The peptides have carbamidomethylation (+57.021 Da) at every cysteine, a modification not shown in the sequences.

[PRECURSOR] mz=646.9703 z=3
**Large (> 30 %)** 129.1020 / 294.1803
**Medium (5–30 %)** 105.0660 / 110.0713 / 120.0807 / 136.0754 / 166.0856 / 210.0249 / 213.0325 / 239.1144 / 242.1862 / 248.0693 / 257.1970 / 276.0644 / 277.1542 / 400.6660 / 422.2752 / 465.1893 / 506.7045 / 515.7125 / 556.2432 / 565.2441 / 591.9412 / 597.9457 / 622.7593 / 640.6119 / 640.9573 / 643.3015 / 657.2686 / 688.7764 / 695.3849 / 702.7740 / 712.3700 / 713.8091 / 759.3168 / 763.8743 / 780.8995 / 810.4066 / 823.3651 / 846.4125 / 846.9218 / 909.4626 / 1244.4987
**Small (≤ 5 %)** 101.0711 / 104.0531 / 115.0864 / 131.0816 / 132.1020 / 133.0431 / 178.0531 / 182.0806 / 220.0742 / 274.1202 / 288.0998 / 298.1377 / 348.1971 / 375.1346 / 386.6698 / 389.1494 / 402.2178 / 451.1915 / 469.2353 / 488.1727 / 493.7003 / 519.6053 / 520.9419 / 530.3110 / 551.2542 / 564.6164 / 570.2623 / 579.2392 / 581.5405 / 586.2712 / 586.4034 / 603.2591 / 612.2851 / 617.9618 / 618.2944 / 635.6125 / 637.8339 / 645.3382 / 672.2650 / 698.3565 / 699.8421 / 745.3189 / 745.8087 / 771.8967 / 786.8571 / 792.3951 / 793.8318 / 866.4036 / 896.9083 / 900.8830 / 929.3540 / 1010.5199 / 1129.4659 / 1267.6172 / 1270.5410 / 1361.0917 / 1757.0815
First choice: SCMHRQETVDCLKKF
Estimated confidence: secure, 99%
Modified residues: only the fixed ones
Formula: C80H131N25O25S3
Error: -1.0 ppm
Bond coverage: 14 of 14
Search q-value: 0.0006
Species: Homo sapiens
Neutral mass: 1937.889 Da
Specificity: one end was not made by the enzyme
Order not shown by the fragments: none
Assignments: {"y2": 294.1803, "b10++": 622.7593, "b2": 248.0693, "immonium H": 110.0713, "b11++": 702.7740, "b8++": 515.7125, "b7++": 465.1893, "y13++ M+1": 846.9218, "y12++": 780.8995, "p-H2O+++": 640.9573, "y13++": 846.4125, "b13++": 823.3651, "immonium F": 120.0807, "b8-H2O++": 506.7045, "y11++": 712.3700, "b12++": 759.3168, "b6++": 400.6660, "KK internal": 257.1970, "b9-H2O++": 556.2432, "y3": 422.2752, "b9++": 565.2441, "LK internal": 242.1862, "y6": 810.4066, "y2-NH3": 277.1542, "b10": 1244.4987, "y5": 695.3849, "y1": 166.0856, "DC internal": 276.0644, "y14+++ M+1": 618.2944, "b9": 1129.4659, "immonium M": 104.0531, "a2": 220.0742, "b5": 672.2650, "immonium C(cam)": 133.0431, "y14+++": 617.9618, "CL internal": 274.1202, "y6-H2O": 792.3951, "VDC internal": 375.1346, "y10": 1267.6172, "y8": 1010.5199, "y12-H2O++": 771.8967, "CLK internal": 402.2178, "y13+++": 564.6164, "immonium Q": 101.0711, "b7": 929.3540, "y5++": 348.1971, "CLKK internal": 530.3110, "DCL internal": 389.1494}

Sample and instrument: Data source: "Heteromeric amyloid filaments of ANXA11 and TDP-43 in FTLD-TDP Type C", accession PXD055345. Species sampled: Homo sapiens. Conditions of this sample: material: prefrontal cortex, sarkosyl-insoluble filament extract; clinical group: FTLD-TDP type C; extract: sarkosyl-insoluble, chymotrypsin digest; fraction: 4. Digest: chymotrypsin. The measurements used Q Exactive Plus as the mass spectrometer and HCD for fragmentation.